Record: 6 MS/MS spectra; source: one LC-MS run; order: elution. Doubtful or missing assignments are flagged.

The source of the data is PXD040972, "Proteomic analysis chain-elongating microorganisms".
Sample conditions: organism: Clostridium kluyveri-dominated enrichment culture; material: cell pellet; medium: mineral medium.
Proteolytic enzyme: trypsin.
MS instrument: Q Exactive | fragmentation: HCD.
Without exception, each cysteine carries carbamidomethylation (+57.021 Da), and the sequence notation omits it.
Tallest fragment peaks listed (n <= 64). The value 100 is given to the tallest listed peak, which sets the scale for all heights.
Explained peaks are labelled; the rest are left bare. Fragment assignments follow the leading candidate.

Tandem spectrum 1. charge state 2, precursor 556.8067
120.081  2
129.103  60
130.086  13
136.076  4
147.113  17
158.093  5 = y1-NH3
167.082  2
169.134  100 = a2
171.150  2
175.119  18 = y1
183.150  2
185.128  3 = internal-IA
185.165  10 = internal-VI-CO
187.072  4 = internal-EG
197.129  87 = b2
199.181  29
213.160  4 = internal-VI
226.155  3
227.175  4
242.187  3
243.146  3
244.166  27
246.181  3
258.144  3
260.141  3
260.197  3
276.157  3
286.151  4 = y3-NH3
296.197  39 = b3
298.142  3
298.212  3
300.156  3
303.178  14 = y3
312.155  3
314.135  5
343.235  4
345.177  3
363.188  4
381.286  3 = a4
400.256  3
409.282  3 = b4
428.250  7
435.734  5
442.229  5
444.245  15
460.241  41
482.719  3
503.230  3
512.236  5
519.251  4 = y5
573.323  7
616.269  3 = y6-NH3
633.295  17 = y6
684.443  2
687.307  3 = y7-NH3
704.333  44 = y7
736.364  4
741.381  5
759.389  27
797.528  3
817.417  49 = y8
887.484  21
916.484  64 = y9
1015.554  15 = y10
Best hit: PVVIANSEGAR
Probability correct: 99%

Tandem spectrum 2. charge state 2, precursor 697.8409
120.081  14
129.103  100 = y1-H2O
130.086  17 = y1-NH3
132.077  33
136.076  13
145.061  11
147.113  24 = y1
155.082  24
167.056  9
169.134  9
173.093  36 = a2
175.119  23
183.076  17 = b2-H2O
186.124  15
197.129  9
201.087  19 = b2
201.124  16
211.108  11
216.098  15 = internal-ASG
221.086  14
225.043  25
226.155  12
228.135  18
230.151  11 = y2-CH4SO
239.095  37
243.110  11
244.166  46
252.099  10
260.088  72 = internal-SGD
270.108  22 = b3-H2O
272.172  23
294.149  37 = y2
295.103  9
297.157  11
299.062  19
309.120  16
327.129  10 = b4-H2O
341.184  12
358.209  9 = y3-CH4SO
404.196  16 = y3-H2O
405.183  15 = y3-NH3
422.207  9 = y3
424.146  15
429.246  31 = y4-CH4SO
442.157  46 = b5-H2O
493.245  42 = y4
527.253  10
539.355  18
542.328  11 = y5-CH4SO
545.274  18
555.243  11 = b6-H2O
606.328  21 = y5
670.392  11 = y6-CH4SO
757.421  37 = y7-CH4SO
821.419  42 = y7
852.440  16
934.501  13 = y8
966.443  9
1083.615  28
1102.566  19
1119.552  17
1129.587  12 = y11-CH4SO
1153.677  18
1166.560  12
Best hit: EASGDISQIAQM[+15.9949]K isolated at M+1
Probability correct: 99%

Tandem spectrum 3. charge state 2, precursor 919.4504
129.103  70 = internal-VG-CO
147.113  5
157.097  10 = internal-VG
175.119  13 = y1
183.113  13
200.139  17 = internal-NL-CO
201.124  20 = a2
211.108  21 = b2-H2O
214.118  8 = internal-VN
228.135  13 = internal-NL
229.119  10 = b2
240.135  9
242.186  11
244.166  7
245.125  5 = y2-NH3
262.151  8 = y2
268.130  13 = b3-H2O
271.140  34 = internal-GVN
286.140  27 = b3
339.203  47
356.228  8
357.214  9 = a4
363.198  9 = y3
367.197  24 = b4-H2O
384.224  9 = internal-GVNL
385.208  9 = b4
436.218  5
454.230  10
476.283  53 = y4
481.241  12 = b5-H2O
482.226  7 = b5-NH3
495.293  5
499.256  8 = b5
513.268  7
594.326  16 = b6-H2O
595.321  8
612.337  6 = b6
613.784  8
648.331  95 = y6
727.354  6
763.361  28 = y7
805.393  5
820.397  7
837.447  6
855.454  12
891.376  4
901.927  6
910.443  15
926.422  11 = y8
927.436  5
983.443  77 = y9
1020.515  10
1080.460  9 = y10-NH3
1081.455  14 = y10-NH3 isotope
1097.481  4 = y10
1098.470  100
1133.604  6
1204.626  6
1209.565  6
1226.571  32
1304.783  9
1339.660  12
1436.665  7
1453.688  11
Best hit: EVGVNLQNGYN[+0.9840]GDLTSR isolated at M+1
Probability correct: 90%

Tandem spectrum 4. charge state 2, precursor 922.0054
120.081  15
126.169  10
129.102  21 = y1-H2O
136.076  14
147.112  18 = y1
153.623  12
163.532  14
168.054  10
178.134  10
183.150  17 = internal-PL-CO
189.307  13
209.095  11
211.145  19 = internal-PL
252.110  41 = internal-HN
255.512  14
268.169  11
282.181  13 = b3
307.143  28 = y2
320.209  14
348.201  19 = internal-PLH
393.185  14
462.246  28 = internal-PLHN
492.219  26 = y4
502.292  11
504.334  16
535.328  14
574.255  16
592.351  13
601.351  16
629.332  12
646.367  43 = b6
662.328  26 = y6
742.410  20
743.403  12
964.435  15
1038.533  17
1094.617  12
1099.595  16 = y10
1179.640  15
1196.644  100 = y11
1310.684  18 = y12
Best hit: LAPLHNPPNIIGINACK isolated at M+1
Probability correct: 98%

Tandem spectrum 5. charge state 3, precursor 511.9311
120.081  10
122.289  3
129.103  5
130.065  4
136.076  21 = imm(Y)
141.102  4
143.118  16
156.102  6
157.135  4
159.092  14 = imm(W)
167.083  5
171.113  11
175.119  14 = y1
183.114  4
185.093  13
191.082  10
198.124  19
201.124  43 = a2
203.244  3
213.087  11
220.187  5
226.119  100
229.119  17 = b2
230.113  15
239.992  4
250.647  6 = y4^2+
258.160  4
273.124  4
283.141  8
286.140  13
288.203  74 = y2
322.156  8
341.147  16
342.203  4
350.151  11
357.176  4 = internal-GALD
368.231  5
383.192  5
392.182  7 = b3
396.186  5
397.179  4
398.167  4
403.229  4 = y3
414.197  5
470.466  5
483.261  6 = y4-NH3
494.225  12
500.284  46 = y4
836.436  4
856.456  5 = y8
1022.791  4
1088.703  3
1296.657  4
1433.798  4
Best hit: DIYWVGALDPDLR isolated at M+1
Probability correct: 99%

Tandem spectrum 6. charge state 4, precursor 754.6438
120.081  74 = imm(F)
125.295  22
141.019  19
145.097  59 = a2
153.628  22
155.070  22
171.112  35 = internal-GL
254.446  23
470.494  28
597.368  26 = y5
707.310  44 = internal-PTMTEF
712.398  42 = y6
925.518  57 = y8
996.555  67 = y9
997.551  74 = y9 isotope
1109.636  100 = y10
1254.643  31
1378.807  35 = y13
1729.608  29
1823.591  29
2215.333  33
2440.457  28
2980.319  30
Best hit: TAPTMTEFVGTAGGDTVGLVIANVDSLLHK isolated at M+1
Probability correct: 60%